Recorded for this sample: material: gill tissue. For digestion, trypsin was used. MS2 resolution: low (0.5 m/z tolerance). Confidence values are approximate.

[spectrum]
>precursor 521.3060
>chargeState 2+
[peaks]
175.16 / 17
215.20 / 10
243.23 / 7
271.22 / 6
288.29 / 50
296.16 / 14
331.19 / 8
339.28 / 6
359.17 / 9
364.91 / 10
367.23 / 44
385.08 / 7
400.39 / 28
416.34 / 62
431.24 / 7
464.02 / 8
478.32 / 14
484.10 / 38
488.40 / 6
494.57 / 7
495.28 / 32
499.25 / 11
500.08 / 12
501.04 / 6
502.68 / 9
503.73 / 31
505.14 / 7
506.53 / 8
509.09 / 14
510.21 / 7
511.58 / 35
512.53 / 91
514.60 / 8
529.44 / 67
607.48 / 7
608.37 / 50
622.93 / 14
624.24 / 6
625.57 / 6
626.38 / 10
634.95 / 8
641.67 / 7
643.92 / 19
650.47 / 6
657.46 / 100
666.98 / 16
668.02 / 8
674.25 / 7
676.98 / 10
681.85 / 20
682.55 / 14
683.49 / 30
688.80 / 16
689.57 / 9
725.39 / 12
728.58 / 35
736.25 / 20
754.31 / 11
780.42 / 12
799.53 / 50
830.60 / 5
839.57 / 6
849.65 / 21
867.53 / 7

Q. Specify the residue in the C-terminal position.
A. Arginine, R.

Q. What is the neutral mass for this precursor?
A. 1040.597 Da, i.e. (m/z − 1.00728) × 2.

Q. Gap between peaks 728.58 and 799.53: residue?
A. Observed difference: 70.95. Matching residue: alanine (A). Residue mass: 71.04.

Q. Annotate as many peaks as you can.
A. 175.16 y1 | 288.29 y2 | 416.34 y3 | 529.44 y4 | 657.46 y5 | 728.58 y6 | 364.91 y6^2 | 799.53 y7 | 400.39 y7^2 | 243.23 b2 | 626.38 b6 | 867.53 b8 | 271.22 y2-NH3 | 296.16 b3-H2O | 367.23 b4-H2O | 495.28 b5-H2O | 608.37 b6-H2O | 849.65 b8-H2O | 215.20 a2 | 839.57 a8 | 512.53 p-H2O^2

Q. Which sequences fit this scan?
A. EIAAQLQLR (99%)

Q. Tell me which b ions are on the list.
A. b2, b6 and b8.

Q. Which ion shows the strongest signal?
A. The identity of the m/z 657.46 peak is y5: the last 5 residues (QLQLR), charge 1+.

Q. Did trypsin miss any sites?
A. None were missed.

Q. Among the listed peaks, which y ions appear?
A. y1, y2, y3, y4, y5, y6 and y7.